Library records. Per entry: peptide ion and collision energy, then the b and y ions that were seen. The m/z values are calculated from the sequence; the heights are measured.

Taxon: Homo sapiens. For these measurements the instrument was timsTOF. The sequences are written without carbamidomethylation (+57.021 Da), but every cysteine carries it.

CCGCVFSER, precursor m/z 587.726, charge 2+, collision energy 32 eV
• 391.194 54.20 (y3)
• 538.262 100.00 (y4)
• 637.189 34.79 (b5)
• 637.330 13.22 (y5)
• 784.258 23.79 (b6)
• 797.361 25.56 (y6)
• 854.383 27.32 (y7)
• 1014.413 34.79 (y8)

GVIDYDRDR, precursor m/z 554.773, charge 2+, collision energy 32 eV
• 290.146 66.94 (y2)
• 385.208 72.71 (b4)
• 446.247 26.44 (y3)
• 548.271 93.41 (b5)
• 663.298 38.01 (b6)
• 724.337 100.00 (y5)
• 839.364 41.33 (y6)
• 934.427 43.80 (b8)
• 952.448 63.62 (y7)

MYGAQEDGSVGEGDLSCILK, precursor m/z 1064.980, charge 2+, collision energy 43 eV
• 260.197 62.16 (y2)
• 295.111 99.02 (b2)
• 551.228 64.06 (b5)
• 620.344 47.58 (y5)
• 680.271 66.02 (b6)
• 733.428 58.25 (y6)
• 795.298 28.15 (b7)
• 939.351 100.00 (b9)
• 1034.519 38.84 (y9)
• 1038.420 35.91 (b10)
• 1091.540 54.35 (y10)
• 1095.441 39.79 (b11)
• 1224.484 40.77 (b12)
• 1277.641 52.44 (y12)
• 1334.662 39.79 (y13)
• 1449.689 54.35 (y14)

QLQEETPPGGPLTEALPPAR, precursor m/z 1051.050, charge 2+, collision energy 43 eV
• 370.208 30.10 (b3)
• 440.262 100.00 (y4)
• 499.251 24.76 (b4)
• 553.346 35.91 (y5)
• 624.383 16.50 (y6)
• 628.294 40.77 (b5)
• 729.341 49.51 (b6)
• 753.425 34.96 (y7)
• 826.394 16.02 (b7)
• 854.473 30.10 (y8)
• 980.468 32.52 (b9)
• 1037.490 48.05 (b10)
• 1247.627 19.42 (b12)
• 1275.706 15.05 (y13)
• 1372.758 57.76 (y14)
• 1473.806 24.27 (y15)
• 1477.717 18.93 (b14)
• 1602.849 23.79 (y16)
• 1661.838 19.90 (b16)

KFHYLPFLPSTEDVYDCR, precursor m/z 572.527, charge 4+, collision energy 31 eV
• 335.150 41.04 (y2)
• 413.230 29.25 (b3)
• 450.177 24.06 (y3)
• 467.253 51.42 (b7(2+))
• 523.795 54.74 (b8(2+))
• 572.321 39.16 (b9(2+))
• 576.293 53.32 (b4)
• 613.240 100.00 (y4)
• 621.259 53.32 (y10(2+))
• 689.377 59.91 (b5)
• 712.308 19.81 (y5)
• 786.430 48.12 (b6)
• 788.396 47.17 (b13(2+))
• 827.335 63.18 (y6)
• 933.498 12.73 (b7)
• 956.378 16.98 (y7)
• 1046.582 58.50 (b8)
• 1057.426 37.26 (y8)
• 1230.667 45.29 (b10)
• 1241.510 16.04 (y10)

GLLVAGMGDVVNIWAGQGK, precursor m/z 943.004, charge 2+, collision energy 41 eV
• 284.197 29.05 (b3)
• 332.193 43.24 (y3)
• 383.265 100.00 (b4)
• 389.214 36.65 (y4)
• 454.302 37.96 (b5)
• 460.251 25.42 (y5)
• 511.324 21.45 (b6)
• 642.364 27.39 (b7)
• 646.331 63.72 (y6)
• 699.386 15.84 (b8)
• 759.415 31.03 (y7)
• 814.413 29.71 (b9)
• 873.458 50.49 (y8)
• 913.481 33.01 (b10)
• 972.526 12.21 (y9)
• 1012.550 23.77 (b11)
• 1071.595 9.57 (y10)
• 1126.593 27.73 (b12)
• 1186.621 15.84 (y11)
• 1239.677 11.55 (b13)
• 1243.643 27.73 (y12)
• 1374.683 11.55 (y13)
• 1425.756 19.80 (b14)
• 1431.705 8.91 (y14)
• 1496.793 23.11 (b15)
• 1502.742 24.76 (y15)
• 1601.810 11.55 (y16)

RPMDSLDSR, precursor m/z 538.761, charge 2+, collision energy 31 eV
• 254.161 19.43 (b2)
• 262.151 95.61 (y2)
• 490.262 20.69 (y4)
• 500.229 31.03 (b4)
• 577.294 32.59 (y5)
• 587.261 15.99 (b5)
• 692.321 21.01 (y6)
• 700.345 17.55 (b6)
• 815.372 100.00 (b7)
• 823.361 23.83 (y7)
• 902.404 25.71 (b8)
• 920.414 22.89 (y8)

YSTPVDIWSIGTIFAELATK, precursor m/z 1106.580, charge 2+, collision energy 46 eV
• 248.160 43.95 (y2)
• 319.198 54.44 (y3)
• 352.150 18.96 (b3)
• 432.282 31.05 (y4)
• 548.271 30.25 (b5)
• 561.324 51.22 (y5)
• 632.361 23.39 (y6)
• 663.298 30.64 (b6)
• 776.383 31.05 (b7)
• 779.430 83.06 (y7)
• 892.514 32.67 (y8)
• 962.462 25.00 (b8)
• 993.562 24.19 (y9)
• 1049.494 19.36 (b9)
• 1050.583 85.50 (y10)
• 1162.578 16.93 (b10)
• 1163.667 29.44 (y11)
• 1219.599 19.36 (b11)
• 1250.699 100.00 (y12)
• 1320.647 21.78 (b12)
• 1433.731 37.92 (b13)
• 1436.778 14.92 (y13)
• 1549.862 28.64 (y14)
• 1580.800 20.17 (b14)
• 1664.889 29.44 (y15)

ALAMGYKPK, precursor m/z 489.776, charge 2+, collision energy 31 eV
• 244.166 23.24 (y2)
• 256.166 10.27 (b3)
• 372.261 11.41 (y3)
• 535.324 31.74 (y4)
• 592.345 63.82 (y5)
• 723.386 25.10 (y6)
• 735.386 6.33 (b7)
• 794.423 100.00 (y7)
• 832.439 3.84 (b8)
• 907.507 14.94 (y8)

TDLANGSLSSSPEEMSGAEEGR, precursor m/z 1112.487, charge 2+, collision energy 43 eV
• 401.203 100.00 (b4)
• 490.226 32.06 (y4)
• 515.246 37.18 (b5)
• 572.267 21.79 (b6)
• 618.284 33.33 (y6)
• 659.299 41.67 (b7)
• 705.316 30.76 (y7)
• 836.357 41.02 (y8)
• 859.416 61.52 (b9)
• 1033.480 73.73 (b11)
• 1191.495 27.56 (y11)
• 1278.527 28.20 (y12)
• 1365.559 27.56 (y13)
• 1452.591 45.51 (y14)

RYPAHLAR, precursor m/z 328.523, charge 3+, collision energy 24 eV
• 246.156 15.81 (y2)
• 320.172 41.87 (b2)
• 332.698 55.57 (y6(2+))
• 359.240 100.00 (y3)
• 405.224 50.88 (b7(2+))
• 488.262 86.33 (b4)
• 496.299 29.05 (y4)
• 567.336 40.16 (y5)
• 664.389 20.08 (y6)

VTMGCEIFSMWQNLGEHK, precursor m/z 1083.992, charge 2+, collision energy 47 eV
• 470.236 70.31 (y4)
• 549.216 61.72 (b5)
• 678.259 55.47 (b6)
• 791.343 100.00 (b7)
• 938.411 48.44 (b8)
• 1011.501 35.94 (y8)
• 1229.573 20.31 (y10)
• 1376.642 23.44 (y11)
• 1618.768 32.03 (y13)